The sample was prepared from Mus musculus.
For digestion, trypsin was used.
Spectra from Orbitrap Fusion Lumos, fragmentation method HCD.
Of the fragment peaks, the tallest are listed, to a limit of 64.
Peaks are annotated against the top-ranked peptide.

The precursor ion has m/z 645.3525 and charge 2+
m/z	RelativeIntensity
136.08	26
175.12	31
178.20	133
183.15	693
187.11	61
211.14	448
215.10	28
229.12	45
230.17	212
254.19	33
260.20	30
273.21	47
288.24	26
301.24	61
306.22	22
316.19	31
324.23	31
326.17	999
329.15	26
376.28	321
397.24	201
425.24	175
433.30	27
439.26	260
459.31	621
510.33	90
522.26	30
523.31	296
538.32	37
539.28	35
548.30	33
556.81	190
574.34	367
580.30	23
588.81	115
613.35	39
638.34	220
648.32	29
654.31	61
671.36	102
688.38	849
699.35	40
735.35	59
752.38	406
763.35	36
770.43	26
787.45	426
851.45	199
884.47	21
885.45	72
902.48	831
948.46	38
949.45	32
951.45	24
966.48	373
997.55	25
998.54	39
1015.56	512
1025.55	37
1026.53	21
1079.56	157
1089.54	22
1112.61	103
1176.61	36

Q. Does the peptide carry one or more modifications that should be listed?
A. Yes. What should be reported: oxidation on M8 and a TMT 6/10/11-plex tag on K9.

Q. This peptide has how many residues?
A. 9 residues in total.

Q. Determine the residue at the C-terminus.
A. Lysine, i.e. K.

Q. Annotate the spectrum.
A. 326.17 is PLD internal | 688.38 is y4-CH4SO+ | 902.48 is y6-CH4SO+ | 183.15 is a2+ | 459.31 is y2-CH4SO+ | 1015.56 is y7-CH4SO+ | 211.14 is b2+ | 787.45 is y5-CH4SO+ | 752.38 is y4+ | 966.48 is y6+ | 574.34 is y3-CH4SO+ | 376.28 is y1+ | 523.31 is y2+ | 439.26 is b4+ | 638.34 is y3+ | 230.17 is whole tag | 851.45 is y5+ | 556.81 is y8-CH4SO++ | 425.24 is PLDV internal | 1079.56 is y7+ | 588.81 is y8++ | 1112.61 is y8-CH4SO+ | 510.33 is a5+ | 654.31 is PLDVND internal | 735.35 is y4-NH3+ | 613.35 is p-CH4SO++ | 948.46 is y6-H2O+ | 538.32 is b5+ | 1176.61 is y8+ | 539.28 is PLDVN internal | 949.45 is y6-NH3+ | 324.23 is b3+ | 329.15 is DVN internal | 580.30 is y8-NH3++ | 306.22 is b3-H2O+

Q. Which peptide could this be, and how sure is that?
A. IPLDVNDM[Oxidation]K[TMT6plex] (confident, 99%)

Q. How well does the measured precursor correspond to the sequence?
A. Computed m/z 645.3523, giving +0.4 ppm error.